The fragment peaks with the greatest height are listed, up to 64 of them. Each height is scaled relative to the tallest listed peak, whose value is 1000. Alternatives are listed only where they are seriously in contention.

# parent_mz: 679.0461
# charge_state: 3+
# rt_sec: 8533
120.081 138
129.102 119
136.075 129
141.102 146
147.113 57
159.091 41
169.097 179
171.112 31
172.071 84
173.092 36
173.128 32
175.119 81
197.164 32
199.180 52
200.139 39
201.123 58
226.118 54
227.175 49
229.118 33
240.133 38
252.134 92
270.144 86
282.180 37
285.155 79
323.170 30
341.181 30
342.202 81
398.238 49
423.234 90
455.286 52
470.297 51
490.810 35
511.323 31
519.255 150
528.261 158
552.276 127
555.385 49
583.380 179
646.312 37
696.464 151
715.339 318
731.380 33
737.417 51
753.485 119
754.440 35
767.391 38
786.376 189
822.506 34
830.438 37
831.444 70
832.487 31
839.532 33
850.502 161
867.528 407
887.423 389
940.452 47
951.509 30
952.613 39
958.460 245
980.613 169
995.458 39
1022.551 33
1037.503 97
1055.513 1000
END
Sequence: KIDILIGNIPATAYETFR (99%)
Mods: none | Chemical formula: C94H151N23O27 | Monoisotopic mass: 2034.1150 Da | Backbone bonds with an ion: 13 of 17 | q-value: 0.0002 | Neutral mass: 2034.116 Da | Order not shown by the fragments: K1-I4, T16-F17
Marked peaks: 120.08: F immonium, 136.08: Y immonium, 141.10: int PA-CO, 169.10: int PA, 171.11: int IG, 172.07: int GN, 173.09: int AT, 175.12: y1, 199.18: int IL-CO, 201.12: int ID-CO, 227.18: int IL, 229.12: int ID, 252.13: int PAT-H2O, 270.14: int PAT, 282.18: int IPA, 285.16: int IGN, 341.18: int PATA, 342.20: int IDI, 398.24: int LIGN, 423.23: y3, 455.29: int IDIL, 470.30: b4, 490.81: b9^2, 519.26: y9-H2O^2, 528.26: y9^2, 552.28: y4, 555.39: a5, 583.38: b5, 696.46: b6, 715.34: y5, 753.49: b7, 786.38: y6, 831.44: y15-NH3^2, 839.53: a8, 850.50: b8-NH3, 867.53: b8, 887.42: y7, 940.45: y8-H2O, 952.61: a9, 958.46: y8, 980.61: b9, 1037.50: y9-H2O, 1055.51: y9

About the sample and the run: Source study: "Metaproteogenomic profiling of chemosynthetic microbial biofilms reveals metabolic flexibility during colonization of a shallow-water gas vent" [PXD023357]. Proteins extracted in Laemmli buffer with DTT, sonication, 95 °C, then urea; SDS-PAGE in-gel tryptic digest; label-free nanoLC-MS/MS on C18 with Q Exactive HF, data-dependent top-20 HCD; X!Tandem search against metagenomes. Sample conditions: organism: microbial mat metagenome (Epsilon- and Gammaproteobacteria); material: filamentous microbial biofilm; setting: shallow-water marine gas vent, about 3 m depth; extract: total protein, Laemmli buffer and urea, in-gel trypsin digest; method: label-free nanoLC-MS/MS, C18, Q Exactive HF, data-dependent acquisition. The protein sample was treated with trypsin for digestion.